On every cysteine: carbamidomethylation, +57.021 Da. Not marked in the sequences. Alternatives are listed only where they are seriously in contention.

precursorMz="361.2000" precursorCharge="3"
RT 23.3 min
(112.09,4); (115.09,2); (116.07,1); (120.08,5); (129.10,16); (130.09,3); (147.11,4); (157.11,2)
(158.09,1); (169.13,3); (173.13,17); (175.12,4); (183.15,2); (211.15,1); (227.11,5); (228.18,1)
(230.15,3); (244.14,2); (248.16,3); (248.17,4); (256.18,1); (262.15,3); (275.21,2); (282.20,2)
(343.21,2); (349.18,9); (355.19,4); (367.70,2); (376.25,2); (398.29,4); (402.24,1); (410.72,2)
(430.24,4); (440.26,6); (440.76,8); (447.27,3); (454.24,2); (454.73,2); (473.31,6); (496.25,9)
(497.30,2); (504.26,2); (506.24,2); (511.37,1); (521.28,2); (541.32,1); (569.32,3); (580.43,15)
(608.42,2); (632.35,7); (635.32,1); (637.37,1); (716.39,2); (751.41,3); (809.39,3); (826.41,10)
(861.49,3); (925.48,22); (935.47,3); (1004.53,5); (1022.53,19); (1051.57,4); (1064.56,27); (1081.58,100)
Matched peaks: precursor 1081.58; y_8 925.48; y_7 826.41; y_4 496.25; y_3 349.18; b_2-NH3++ 120.08; b_4 430.24; y_1 175.12; precursor-H2O+++ 355.19; immonium R-NH3 112.09; b_5-NH3 569.32; y_7-NH3 809.39; y_2 262.15; b_8++ 454.24; b_7++ 410.72; y_2-H2O 244.14; b_3 343.21; y_8-NH3++ 454.73; y_1-H2O 157.11; a_4 402.24; a_2 228.18; y_5-NH3 635.32; b_2 256.18; y_1-NH3 158.09
Peptide: RVSSRFSSR
Est. probability: 99%
PTMs: none; Chemical formula: C44H76N18O14; Calculated mass: 1080.5788 Da; Mass error: -0.6 ppm; Explained intensity: 50%; Protein match: Arginine/serine-rich protein 1 (RSRP1, Q9BUV0); Protein's organism: Homo sapiens; Measured neutral mass: 1080.578 Da; Order not shown by the fragments: none
Likely also present: RIKPLPTKK [z=3] - y_1 147.11; y_2 275.21; y_3 376.25; b_3 398.29; y_4 473.31; b_5 608.42

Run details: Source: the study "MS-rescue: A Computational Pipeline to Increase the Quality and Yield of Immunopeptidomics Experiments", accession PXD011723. Taxon: Homo sapiens. The samples were not digested with a protease. For these measurements the instrument was Orbitrap Fusion Lumos.